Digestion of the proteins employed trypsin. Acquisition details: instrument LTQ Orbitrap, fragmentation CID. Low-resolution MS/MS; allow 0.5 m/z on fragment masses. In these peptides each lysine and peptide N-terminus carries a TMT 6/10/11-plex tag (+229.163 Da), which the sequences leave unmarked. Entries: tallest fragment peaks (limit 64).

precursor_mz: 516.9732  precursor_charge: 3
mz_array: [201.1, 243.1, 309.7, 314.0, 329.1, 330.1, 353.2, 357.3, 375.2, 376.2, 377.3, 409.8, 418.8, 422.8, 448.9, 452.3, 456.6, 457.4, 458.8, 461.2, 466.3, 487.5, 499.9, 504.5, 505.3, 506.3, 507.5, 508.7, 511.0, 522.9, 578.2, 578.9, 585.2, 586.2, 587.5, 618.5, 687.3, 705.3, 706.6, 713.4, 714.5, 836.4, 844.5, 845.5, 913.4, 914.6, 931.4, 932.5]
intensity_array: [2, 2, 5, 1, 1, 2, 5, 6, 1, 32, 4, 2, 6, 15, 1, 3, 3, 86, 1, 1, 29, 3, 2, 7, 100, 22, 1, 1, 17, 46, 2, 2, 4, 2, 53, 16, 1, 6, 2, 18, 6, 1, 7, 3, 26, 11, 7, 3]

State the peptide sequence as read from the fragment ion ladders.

The neutral mass calculated from the precursor m/z 516.9732 and charge 3+ is 1547.898 Da.

For the y series, read from the C-terminus and start from water plus a proton (19.018):
y1 376.2: +357.2 = K(+229.16)
y2 505.3: +129.1 = E
y3 618.5: +113.2 = L/I
y4 705.3: +86.8 = S
y5 836.4: +131.1 = M
Final y -> MH+: 712.5 = an unread stretch

b series from the N-terminal end, starting value H+ (1.007):
b? 585.2: +584.2 = an unread stretch
b? 713.4: +128.2 = Q
b? 844.5: +131.1 = M
b? 931.4: +86.9 = S
From the final b ion to the whole peptide (MH+ minus water): 599.5 = an unread stretch

Result: <gap 584.2>QMSLEK, incomplete where a mass is shown. Mass does not tell L from I, so L stands for either.

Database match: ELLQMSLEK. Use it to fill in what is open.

- (tmt)-ELL: calculated 584.374, observed 584.2
Its calculated mass is 1547.900 Da, and the precursor gives 1547.898.

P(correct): 0.99
Labelled peaks: y3^2 at 309.7 | y4^2 at 353.2 | b4^2 at 357.3 | y1 at 376.2 | y1 M+1 at 377.3 | y5^2 at 418.8 | b5^2 at 422.8 | b6-H2O^2 at 457.4 | b6^2 at 466.3 | y2 at 505.3 | y2 M+1 at 506.3 | prec-H2O^3 at 511.0 | b7^2 at 522.9 | b3 at 585.2 | b3 M+1 at 586.2 | b8^2 at 587.5 | y3 at 618.5 | y4 at 705.3 | b4 at 713.4 | b4 M+1 at 714.5 | y5 at 836.4 | b5 at 844.5 | b5 M+1 at 845.5 | b6-H2O at 913.4 | b6-H2O M+1 at 914.6 | b6 at 931.4 | b6 M+1 at 932.5